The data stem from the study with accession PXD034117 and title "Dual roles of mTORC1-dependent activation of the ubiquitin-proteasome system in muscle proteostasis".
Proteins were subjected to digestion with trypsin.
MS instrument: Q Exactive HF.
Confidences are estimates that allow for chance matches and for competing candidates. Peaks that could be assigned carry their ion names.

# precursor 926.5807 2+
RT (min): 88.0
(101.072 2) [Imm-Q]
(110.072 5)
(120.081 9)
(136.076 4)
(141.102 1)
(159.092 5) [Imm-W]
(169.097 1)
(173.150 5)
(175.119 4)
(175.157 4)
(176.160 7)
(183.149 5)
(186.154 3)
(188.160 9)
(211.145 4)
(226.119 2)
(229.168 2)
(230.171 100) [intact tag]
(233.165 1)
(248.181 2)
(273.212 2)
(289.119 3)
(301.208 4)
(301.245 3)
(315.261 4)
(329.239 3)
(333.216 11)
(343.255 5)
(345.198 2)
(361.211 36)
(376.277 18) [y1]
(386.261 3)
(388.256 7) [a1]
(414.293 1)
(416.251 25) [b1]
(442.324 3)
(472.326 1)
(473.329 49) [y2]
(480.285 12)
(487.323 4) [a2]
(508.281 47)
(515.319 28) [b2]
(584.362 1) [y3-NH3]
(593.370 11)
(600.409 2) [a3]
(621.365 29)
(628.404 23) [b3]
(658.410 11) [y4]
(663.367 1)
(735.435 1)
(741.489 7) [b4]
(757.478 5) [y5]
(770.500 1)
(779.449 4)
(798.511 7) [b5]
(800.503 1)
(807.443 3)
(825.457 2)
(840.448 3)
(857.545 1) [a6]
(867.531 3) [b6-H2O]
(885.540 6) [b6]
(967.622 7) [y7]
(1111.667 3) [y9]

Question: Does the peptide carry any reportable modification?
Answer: Yes. Modification list: a TMT 6/10/11-plex tag on the N-terminus and a TMT 6/10/11-plex tag on K13.

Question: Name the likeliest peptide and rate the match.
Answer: [TMT6plex]-WVLIGSPLVGQPK[TMT6plex], probability 0.99